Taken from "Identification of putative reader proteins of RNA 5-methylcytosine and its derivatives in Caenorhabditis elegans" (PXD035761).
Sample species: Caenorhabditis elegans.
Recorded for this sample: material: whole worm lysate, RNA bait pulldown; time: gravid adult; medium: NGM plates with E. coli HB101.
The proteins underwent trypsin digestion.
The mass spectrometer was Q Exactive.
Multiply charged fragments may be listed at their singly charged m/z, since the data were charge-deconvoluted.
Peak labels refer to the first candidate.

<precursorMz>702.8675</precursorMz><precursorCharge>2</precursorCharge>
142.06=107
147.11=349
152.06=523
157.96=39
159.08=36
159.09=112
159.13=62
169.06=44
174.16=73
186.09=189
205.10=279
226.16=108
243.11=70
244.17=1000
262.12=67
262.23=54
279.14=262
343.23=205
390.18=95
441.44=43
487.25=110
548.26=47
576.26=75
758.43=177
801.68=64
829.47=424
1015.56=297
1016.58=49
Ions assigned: 147.11 is y1 | 244.17 is y2 | 343.23 is y3 | 758.43 is y7 | 829.47 is y8 | 1015.56 is y9 | 205.10 is b2 | 262.12 is b3 | 390.18 is b4 | 576.26 is b5 | 226.16 is y2-H2O | 548.26 is a5 | 159.08 is int(AS) | 186.09 is int(GQ) | 243.11 is int(GGQ) | 159.09 is imm W
Likeliest peptide: FGGQWASTNIVPK
Conf.: very high
Close rivals: none in contention
Formula: C65H97N17O18 | Calculated monoisotopic mass: 1403.7197 Da | Matched intensity: 71% | Bonds covered: 8 of 12 | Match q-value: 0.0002 | Protein match: Probable serine/threonine-protein phosphatase PP2A regulatory subunit (paa-1, Q09543) | Protein positions: 475-487 | Precursor neutral mass: 1403.720 Da | Residues the ladder does not order: F1-G2, S7-I10